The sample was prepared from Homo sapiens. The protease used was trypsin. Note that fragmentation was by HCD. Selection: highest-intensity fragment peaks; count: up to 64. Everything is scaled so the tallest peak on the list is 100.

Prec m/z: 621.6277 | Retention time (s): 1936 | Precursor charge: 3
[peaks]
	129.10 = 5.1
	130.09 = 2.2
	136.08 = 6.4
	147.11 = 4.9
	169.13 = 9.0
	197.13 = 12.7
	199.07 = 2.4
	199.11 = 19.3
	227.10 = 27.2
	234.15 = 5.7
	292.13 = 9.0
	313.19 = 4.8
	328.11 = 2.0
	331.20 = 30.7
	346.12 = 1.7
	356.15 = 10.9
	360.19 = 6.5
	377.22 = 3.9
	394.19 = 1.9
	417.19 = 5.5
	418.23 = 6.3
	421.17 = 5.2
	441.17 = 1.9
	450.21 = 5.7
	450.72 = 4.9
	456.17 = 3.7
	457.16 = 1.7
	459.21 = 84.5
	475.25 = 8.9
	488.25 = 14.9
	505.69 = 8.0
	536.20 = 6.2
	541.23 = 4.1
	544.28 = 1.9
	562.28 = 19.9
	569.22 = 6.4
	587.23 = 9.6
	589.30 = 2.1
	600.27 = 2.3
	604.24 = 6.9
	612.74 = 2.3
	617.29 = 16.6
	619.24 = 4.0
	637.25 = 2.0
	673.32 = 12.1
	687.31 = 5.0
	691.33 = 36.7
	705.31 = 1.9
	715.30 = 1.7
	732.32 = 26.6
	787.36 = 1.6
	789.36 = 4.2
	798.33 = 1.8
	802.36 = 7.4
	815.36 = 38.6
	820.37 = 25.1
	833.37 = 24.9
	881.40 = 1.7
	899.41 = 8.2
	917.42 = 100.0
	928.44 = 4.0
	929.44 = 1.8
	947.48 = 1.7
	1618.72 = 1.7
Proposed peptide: PVYQEDTIPEESGSPSK (confident)
PTMs: none; Chemical formula: C80H123N19O32; Matched intensity: 89%; Bonds covered: 15 of 16; Protein's organism: Homo sapiens; Precursor neutral mass: 1861.861 Da
Identified fragments: 129.10 [y1-H2O], 130.09 [y1-NH3], 136.08 [immonium Y], 147.11 [y1], 169.13 [a2], 197.13 [b2], 199.11 [int PE-CO], 227.10 [int PE], 234.15 [y2], 292.13 [int YQ], 313.19 [y3-H2O], 328.11 [int EDT-H2O], 331.20 [y3], 346.12 [int EDT], 356.15 [int PEE], 360.19 [b3], 418.23 [y4], 421.17 [int YQE], 450.21 [y9-H2O++], 459.21 [y9++], 475.25 [y5], 488.25 [b4], 536.20 [int YQED], 544.28 [y6-H2O], 562.28 [y6], 587.23 [int PEESGS], 589.30 [a5], 600.27 [b5-NH3], 617.29 [b5], 673.32 [y7-H2O], 691.33 [y7], 715.30 [b6-NH3], 732.32 [b6], 802.36 [y8-H2O], 815.36 [b7-H2O], 820.37 [y8], 833.37 [b7], 899.41 [y9-H2O], 917.42 [y9], 928.44 [b8-H2O]